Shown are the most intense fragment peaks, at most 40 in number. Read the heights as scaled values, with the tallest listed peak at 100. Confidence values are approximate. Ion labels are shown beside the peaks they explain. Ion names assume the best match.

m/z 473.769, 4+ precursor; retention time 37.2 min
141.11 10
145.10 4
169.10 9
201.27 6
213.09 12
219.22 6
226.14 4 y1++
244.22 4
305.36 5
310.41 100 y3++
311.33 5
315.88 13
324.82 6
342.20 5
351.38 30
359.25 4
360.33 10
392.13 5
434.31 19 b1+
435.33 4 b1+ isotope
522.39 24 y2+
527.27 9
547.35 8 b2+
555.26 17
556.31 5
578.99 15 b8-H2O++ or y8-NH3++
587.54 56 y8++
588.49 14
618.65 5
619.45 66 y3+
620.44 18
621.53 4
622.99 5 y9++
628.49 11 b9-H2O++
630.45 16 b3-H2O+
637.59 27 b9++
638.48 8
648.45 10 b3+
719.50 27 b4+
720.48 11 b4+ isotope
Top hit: (itraq8)-ELTAPDENVPAK(itraq8) (prob. 0.99)
Mods: an iTRAQ 8-plex tag on the N-terminus and an iTRAQ 8-plex tag on K12
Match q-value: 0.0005
Observed mass: 1891.047 Da
Order not shown by the fragments: P5-V9

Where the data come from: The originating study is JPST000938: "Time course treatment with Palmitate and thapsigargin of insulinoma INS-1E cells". The sample is from Rattus rattus. Experimental condition: material: INS-1E insulinoma cells; strain: INS-1E. Digestion enzyme: trypsin. Fragmentation by CID; spectra measured on LTQ Orbitrap Velos. Fragment m/z values are accurate only to about 0.5.